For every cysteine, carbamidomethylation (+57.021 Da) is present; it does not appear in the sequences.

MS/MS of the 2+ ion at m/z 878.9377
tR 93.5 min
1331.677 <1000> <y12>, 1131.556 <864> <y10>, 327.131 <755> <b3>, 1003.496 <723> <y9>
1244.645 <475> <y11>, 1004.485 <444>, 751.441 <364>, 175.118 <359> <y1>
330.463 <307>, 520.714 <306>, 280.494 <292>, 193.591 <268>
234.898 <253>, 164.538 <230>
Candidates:
1. PDNVSLQEVEAEALSR - 90%
Mods: none
Molecular formula: C73H121N21O29
Theoretical neutral mass: 1755.8639 Da
Precursor mass error: -1.7 ppm
Share of listed intensity explained: 63%
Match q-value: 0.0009
Protein's organism: Homo sapiens
Observed mass: 1755.861 Da
Order not fixed by the main ion series: P1-N3, E8-S15

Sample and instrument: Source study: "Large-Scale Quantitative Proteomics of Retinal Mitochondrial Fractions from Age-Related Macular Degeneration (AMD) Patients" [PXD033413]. The specimen is from Homo sapiens. Conditions of this sample: material: retinal pigment epithelium, organelle-enriched fraction; clinical group: no AMD (Minnesota Grading System stage 1). The peptides come from proteins digested with trypsin. The data come from Orbitrap Fusion Lumos.